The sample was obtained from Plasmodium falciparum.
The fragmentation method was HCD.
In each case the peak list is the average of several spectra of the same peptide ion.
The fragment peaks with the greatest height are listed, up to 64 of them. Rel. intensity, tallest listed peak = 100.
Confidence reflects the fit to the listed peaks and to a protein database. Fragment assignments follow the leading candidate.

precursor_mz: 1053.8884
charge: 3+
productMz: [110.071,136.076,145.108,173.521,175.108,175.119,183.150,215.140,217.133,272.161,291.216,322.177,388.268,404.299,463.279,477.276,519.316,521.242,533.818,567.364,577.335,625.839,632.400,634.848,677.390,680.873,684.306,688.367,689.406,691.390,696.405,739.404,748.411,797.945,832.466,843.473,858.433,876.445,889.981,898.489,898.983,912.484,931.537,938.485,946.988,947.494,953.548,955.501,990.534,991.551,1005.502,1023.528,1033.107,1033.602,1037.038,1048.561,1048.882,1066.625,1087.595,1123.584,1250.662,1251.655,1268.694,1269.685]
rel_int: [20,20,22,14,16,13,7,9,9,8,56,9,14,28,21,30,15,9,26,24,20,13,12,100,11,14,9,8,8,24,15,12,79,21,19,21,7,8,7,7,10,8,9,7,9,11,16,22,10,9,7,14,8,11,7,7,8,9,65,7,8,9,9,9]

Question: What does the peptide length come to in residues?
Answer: Residue count: 24.

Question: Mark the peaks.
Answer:
634.848,b10++
748.411,b12++
1087.595,y7
291.216,y1
477.276,b7++
404.299,y2
533.818,b8++
567.364,y3
691.390,b11++
145.108,cleaved tag
955.501,b16++
843.473,y5
797.945,b13++
136.076,imm. Y
110.071,imm. H
577.335,b9++
953.548,b7
696.405,y4
519.316,b3
625.839,y8++
739.404,b12-H2O++
632.400,b4
947.494,b16-NH3++ M+1
990.534,y6
898.983,b15++ M+1
1269.685,b10 M+1
991.551,y6 M+1
684.306,PFFEY internal
1268.694,b10
521.242,PFFE internal
1066.625,b8
1251.655,b10-NH3
946.988,b16-NH3++
1250.662,y8
898.489,b15++
1037.038,b17++

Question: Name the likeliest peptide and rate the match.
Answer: [iTRAQ4plex]-AFRIPSHLSDINVSNNYPFFEYLK[iTRAQ4plex] [0.99]

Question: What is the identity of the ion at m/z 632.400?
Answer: m/z 632.400 is assigned as b4, that is, the first 4 residues (AFRI), charge 1+.